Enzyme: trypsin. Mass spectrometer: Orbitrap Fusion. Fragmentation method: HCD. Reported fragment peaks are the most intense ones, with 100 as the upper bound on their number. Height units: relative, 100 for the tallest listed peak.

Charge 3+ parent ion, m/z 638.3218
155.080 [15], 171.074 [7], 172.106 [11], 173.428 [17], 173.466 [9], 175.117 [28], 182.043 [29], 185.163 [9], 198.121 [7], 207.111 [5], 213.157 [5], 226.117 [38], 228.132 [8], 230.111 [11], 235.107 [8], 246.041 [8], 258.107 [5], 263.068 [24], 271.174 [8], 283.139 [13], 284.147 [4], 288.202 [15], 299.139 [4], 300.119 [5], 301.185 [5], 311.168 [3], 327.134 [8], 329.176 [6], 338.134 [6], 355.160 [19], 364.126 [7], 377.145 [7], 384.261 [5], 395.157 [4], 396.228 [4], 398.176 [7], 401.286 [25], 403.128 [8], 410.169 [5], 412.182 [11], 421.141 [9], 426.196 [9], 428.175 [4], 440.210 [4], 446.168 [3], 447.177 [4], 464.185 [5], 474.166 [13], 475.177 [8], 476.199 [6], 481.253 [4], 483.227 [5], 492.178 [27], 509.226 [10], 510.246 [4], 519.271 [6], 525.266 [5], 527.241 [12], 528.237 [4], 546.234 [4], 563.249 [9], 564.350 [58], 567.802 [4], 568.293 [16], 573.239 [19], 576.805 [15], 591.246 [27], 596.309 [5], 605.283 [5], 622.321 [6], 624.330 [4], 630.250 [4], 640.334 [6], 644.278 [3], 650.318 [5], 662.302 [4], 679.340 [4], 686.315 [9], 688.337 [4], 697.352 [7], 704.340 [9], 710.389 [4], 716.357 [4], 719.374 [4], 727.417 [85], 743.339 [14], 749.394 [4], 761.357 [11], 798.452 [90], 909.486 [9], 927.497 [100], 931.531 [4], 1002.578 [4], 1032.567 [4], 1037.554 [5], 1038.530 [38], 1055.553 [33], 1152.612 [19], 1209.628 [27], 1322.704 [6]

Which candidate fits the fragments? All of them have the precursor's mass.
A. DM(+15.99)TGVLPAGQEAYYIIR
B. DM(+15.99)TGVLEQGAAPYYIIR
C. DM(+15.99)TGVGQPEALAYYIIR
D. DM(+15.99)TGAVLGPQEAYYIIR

The answer is D.

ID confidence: 99%
Annotation:
175.117 y1
207.111 internal AY-CO
226.117 internal PQ
235.107 internal AY
258.107 internal QE
263.068 b2
271.174 y2-NH3
283.139 internal GPQ
288.202 y2
299.139 internal YY-CO
300.119 b3-CH4SO
327.134 internal YY
355.160 internal PQE
384.261 y3-NH3
396.228 internal LGPQ
401.286 y3
403.128 b4-H2O
412.182 internal GPQE
421.141 b4
426.196 internal PQEA
428.175 b5-CH4SO
464.185 a5
474.166 b5-H2O
492.178 b5
519.271 y8-H2O(2+)
563.249 a6
564.350 y4
567.802 y9-H2O(2+)
568.293 y9-NH3(2+)
573.239 b6-H2O
576.805 y9(2+)
591.246 b6
596.309 y10-H2O(2+)
640.334 b7-CH4SO
686.315 b7-H2O
697.352 b8-CH4SO
704.340 b7
710.389 y5-NH3
727.417 y5
743.339 b8-H2O
761.357 b8
798.452 y6
909.486 y7-H2O
927.497 y7
1037.554 y8-H2O
1038.530 y8-NH3
1055.553 y8
1152.612 y9
1209.628 y10
1322.704 y11